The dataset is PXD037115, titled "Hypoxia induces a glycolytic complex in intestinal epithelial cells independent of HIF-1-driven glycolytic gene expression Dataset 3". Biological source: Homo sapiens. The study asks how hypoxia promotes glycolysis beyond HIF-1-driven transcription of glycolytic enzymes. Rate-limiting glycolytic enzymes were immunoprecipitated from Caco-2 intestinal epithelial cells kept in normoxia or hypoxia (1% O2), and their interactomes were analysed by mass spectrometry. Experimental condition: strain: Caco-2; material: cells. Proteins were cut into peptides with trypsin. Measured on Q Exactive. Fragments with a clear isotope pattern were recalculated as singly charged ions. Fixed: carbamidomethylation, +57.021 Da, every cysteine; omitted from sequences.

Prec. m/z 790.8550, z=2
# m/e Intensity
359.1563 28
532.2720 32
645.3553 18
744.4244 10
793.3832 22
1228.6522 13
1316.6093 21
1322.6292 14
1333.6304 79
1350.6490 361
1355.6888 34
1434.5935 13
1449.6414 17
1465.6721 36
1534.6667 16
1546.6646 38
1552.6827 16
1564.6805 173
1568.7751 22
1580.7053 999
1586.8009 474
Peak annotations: y5 532.2720, y6 +L 645.3553, y7 +V 744.4244, precursor 1580.7053
Ranked matches:
1. DDPSQSANVLGEAQK and a sodium ion in place of a proton (+21.982 Da), position not fixed by the fragments (0.40)